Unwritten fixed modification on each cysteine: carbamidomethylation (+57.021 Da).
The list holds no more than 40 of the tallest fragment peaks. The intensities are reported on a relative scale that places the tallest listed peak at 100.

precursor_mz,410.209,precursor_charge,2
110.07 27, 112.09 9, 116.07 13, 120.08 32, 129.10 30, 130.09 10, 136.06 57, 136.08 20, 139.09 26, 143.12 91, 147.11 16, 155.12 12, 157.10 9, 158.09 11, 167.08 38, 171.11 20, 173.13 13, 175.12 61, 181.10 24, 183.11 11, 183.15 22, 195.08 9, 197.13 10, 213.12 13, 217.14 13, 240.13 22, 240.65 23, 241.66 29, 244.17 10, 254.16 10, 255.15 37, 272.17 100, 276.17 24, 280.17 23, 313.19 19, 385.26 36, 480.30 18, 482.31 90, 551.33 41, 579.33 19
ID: GLS(ph)PLPR, uncertain; alternatively GLS(ph)LPPR, outside chance
Fragment matches, assuming the first:
mz,ion
112.09,Imm-R-17
143.12,a2
158.09,y1-17
171.11,b2
175.12,y1
240.13,b3-98
241.66,y4^2
254.16,y2-18
255.15,y2-17
272.17,y2
276.17,y5-98^2
385.26,y3
482.31,y4
551.33,y5-98

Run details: Organism of origin: Neurospora crassa. Digestion enzyme: trypsin. The peptides were measured on Q Exactive.